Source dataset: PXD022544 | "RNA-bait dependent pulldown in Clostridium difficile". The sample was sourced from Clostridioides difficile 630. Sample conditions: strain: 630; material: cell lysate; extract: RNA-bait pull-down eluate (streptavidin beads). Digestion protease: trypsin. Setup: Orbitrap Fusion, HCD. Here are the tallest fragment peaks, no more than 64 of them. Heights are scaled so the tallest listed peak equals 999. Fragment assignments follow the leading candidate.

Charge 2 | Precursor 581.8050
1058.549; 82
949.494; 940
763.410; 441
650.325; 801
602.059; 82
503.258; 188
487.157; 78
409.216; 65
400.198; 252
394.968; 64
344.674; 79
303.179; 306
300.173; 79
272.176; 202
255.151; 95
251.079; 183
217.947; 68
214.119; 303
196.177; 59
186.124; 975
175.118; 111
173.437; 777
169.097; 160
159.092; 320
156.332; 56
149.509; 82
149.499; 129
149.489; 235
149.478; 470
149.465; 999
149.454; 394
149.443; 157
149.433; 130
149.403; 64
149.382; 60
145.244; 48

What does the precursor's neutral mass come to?
First m/z − 1.00728, then × 2: 1161.595 Da.

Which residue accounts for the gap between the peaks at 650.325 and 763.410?
That is a gap of 113.085, so it matches leucine or isoleucine (L/I) (residue mass 113.084).

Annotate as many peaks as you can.
159.092  imm. W
175.118  y1
186.124  a2
214.119  b2
272.176  int(WI-28)
300.173  int(WI)
303.179  y2
400.198  b3
503.258  y4
650.325  y5
763.410  y6
949.494  y7

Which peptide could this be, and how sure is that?
NVWIFAEQR
P(correct): 99%

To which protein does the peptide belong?
Alpha-subunit of electron transfer flavoprotein (etfA1, Q188I8), residues 12 to 20.

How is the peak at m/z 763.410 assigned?
The ion observed at m/z 763.410 is y6. It represents the last 6 residues (IFAEQR), charge 1+.

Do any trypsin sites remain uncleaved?
Zero missed sites.

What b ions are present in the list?
b2 and b3.